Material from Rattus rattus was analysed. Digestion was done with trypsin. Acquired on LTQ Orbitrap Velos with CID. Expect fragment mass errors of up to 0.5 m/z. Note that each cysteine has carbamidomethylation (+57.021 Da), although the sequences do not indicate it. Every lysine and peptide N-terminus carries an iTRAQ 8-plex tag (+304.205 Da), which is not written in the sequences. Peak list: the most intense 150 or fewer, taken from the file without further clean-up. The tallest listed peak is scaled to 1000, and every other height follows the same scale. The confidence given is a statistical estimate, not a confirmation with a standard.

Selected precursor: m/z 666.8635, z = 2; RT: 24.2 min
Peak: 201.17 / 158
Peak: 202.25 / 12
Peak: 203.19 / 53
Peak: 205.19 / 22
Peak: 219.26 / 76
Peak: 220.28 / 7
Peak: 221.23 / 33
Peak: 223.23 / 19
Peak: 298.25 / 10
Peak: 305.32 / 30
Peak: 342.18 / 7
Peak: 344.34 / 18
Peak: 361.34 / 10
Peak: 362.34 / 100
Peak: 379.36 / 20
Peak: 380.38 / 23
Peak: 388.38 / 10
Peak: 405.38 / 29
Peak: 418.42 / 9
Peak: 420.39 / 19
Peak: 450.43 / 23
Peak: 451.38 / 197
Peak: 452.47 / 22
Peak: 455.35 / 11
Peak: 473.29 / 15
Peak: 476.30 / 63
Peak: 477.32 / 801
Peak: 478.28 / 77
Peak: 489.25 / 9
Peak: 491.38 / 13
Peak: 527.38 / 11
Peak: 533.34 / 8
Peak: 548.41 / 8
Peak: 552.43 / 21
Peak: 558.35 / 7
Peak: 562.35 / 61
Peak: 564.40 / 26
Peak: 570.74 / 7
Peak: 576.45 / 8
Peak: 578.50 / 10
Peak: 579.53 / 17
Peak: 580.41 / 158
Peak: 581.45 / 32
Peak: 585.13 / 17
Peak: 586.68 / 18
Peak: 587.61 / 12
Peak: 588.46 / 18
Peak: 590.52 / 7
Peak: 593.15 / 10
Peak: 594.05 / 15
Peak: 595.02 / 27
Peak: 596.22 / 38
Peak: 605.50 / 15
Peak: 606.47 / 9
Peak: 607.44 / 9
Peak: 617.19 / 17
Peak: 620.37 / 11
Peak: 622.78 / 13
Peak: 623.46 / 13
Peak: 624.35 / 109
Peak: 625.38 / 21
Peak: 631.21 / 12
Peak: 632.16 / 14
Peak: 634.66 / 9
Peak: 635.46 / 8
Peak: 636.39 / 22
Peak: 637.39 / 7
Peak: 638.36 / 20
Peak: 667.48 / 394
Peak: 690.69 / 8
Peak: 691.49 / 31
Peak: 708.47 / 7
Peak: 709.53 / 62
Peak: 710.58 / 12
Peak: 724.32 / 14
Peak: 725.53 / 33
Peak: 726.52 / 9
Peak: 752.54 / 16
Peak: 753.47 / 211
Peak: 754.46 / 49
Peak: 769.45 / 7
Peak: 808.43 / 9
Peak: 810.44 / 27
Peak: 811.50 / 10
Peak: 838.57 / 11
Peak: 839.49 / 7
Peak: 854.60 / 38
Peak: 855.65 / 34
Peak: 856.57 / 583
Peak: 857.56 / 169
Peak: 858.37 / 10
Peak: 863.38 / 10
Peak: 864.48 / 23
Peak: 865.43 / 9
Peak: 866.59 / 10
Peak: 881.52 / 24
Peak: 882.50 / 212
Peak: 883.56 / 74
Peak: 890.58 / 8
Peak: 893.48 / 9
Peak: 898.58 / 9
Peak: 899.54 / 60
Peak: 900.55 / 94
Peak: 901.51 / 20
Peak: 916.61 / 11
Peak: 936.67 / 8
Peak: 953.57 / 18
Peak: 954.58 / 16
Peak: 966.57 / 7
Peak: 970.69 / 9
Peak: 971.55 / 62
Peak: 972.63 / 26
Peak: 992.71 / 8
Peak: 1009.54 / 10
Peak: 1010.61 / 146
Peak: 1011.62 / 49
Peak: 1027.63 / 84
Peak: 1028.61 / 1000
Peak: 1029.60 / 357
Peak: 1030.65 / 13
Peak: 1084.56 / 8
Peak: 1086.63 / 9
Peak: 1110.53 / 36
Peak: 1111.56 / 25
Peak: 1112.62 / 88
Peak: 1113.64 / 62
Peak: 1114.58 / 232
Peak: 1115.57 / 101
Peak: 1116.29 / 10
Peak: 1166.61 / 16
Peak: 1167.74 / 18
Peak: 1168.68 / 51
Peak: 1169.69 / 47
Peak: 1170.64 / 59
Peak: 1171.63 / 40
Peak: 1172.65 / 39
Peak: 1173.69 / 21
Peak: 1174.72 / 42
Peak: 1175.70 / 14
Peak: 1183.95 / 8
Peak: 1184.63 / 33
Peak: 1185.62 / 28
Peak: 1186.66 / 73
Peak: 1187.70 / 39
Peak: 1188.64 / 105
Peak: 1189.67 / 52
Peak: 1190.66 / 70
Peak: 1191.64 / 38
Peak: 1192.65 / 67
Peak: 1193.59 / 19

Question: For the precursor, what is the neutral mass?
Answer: By the relation M = (m/z − 1.00728) × 2, M is 1331.712 Da.

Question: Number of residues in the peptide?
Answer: It contains 8 residues.

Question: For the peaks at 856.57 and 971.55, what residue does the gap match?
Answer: Peak-to-peak difference 114.98; matches aspartate (D), residue mass 115.03.

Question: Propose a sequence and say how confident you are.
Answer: GDSSGSSK
Probability correct: 0.90

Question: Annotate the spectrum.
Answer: b2 at 477.32, y6 at 856.57, b7 at 882.50, y1 at 451.38, y6 M+1 at 857.56, b1 at 362.34, b2 M+1 at 478.28, b7 M+1 at 883.56, y7 at 971.55, y7 M+1 at 972.63, b3 at 564.40, b7-H2O at 864.48, y1 M+1 at 452.47, b7-H2O M+1 at 865.43